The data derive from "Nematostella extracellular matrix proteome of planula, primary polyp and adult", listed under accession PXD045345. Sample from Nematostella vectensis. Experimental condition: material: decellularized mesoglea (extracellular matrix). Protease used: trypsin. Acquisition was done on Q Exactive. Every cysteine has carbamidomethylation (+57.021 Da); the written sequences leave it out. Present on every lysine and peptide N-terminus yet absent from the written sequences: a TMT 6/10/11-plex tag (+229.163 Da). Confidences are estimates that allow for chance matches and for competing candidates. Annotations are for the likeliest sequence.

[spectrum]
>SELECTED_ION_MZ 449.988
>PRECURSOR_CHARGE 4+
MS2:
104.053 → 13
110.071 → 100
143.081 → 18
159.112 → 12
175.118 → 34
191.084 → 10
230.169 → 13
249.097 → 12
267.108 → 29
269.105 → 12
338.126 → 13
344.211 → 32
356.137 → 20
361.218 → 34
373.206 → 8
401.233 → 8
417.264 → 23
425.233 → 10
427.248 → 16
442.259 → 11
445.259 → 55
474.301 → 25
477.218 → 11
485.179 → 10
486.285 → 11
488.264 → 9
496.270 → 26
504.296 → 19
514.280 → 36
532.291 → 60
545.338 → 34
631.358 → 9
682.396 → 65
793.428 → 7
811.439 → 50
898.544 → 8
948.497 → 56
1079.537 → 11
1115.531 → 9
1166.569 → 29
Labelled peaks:
* 175.12 = y1 +R
* 361.22 = y3 +SV
* 474.30 = y4 +L
* 545.34 = y5 +A
* 682.40 = y6 +H
* 811.44 = y7 +E
* 948.50 = y8 +H
* 1079.54 = y9 +M
* 1166.57 = y10 +S
* 344.21 = b1 +N
* 445.26 = b2 +T
* 532.29 = b3 +S
* 631.36 = b4 +V
* 1115.53 = b8
* 793.43 = y7-H2O
* 427.25 = b2-H2O
* 514.28 = b3-H2O
* 417.26 = a2
* 504.30 = a3
* 249.10 = int. HE-H2O
* 267.11 = int. HE
* 269.11 = int. MH
* 338.13 = int. SMH-H2O
* 356.14 = int. SMH
* 485.18 = int. SMHE
* 104.05 = imm. M
* 110.07 = imm. H
* 230.17 = intact tag
Candidates, best first:
* NTSVSMHEHALSVR, secure, 99%
Monoisotopic mass: 1795.9202 Da
Intensity explained: 85%
Cleavages seen: 12 of 13
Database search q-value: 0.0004
From protein: FERM, RhoGEF and pleckstrin domain-containing protein 2 (NEMVEDRAFT_v1g216385, A7SRN5)
Location: 1126-1139
Species: Nematostella vectensis
Residues the ladder does not order: S12-V13